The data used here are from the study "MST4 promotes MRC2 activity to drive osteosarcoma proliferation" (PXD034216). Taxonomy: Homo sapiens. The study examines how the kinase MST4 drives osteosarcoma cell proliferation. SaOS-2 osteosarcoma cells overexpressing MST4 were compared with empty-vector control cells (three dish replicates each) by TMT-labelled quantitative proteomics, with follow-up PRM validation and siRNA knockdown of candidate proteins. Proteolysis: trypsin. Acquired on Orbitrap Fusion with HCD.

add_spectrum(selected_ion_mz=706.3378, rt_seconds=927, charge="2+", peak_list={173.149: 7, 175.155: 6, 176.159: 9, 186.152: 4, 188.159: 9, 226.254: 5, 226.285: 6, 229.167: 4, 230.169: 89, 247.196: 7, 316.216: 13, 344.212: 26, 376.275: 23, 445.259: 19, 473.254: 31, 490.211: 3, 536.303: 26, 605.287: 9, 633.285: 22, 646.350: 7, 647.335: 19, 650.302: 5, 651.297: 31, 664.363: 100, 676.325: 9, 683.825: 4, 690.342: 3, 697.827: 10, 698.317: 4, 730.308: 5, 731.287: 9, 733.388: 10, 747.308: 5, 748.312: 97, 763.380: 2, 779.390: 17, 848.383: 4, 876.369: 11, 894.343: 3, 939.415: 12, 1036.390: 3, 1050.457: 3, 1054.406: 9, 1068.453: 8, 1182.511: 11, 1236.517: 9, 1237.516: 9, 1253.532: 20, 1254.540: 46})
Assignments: y1+ +K[+229.1629] (376.275) | y2+ +C[+57.0215] (536.303) | y3+ +Q (664.363) | y4+ +N[+0.9840] (779.390) | y5+ +C[+57.0215] (939.415) | y6+ +E (1068.453) | b1+ +[+229.1629]-N (344.212) | b2+ +E (473.254) | b3+ +C[+57.0215] (633.285) | b4+ +N[+0.9840] (748.312) | b5+ +Q (876.369) | b6+ +C[+57.0215] (1036.390) | y3-H2O+ (646.350) | y3-NH3+ (647.335) | y6-H2O+ (1050.457) | b4-NH3+ (731.287) | a1+ (316.216) | a2+ (445.259) | a3+ (605.287) | p-NH3++ (697.827) | whole tag (230.169)
Proposed sequence: [+229.1629]-NEC[+57.0215]N[+0.9840]QC[+57.0215]K[+229.1629]
Assignment confidence: very high, 99%
PTMs: a TMT 6/10/11-plex tag on the N-terminus, carbamidomethylation on C3, deamidation on N4, carbamidomethylation on C6 and a TMT 6/10/11-plex tag on K7 | Formula: C50[13C]8H96N14[15N]2O20S2 | Calculated mass: 1410.6637 Da | Share of listed intensity explained: 69% | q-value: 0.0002 | Protein match: RNA-binding protein FUS (FUS, P35637) | Position in protein: 442-448 | Taxon: Homo sapiens | Neutral mass: 1410.661 Da